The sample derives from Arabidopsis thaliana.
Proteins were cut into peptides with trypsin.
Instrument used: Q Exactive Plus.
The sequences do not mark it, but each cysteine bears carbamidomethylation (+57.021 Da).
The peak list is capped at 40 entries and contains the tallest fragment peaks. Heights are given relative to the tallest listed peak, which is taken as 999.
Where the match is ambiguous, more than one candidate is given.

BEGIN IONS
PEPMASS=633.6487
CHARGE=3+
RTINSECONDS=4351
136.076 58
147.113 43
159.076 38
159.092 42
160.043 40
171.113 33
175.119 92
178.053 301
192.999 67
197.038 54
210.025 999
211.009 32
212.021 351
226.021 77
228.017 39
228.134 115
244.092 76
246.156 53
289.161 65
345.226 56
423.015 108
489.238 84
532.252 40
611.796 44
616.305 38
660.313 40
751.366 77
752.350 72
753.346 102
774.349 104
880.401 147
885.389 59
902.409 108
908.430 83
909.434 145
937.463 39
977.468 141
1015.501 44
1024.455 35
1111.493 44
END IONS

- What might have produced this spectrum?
  #1 INVETAQQLQNQQDNR | 99%

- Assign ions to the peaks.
  y1 (175.119), b2 (228.134), y2 (289.161), y4 (532.252), y5 (660.313), y6 (774.349), y7-NH3 (885.389), y7 (902.409), y8 (1015.501)

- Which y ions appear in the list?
  y1, y2, y4, y5, y6, y7 and y8.

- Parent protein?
  12S seed storage protein CRB (CRB, P15456), residues 223 to 238.

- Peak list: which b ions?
  b2.

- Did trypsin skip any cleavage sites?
  No missed sites.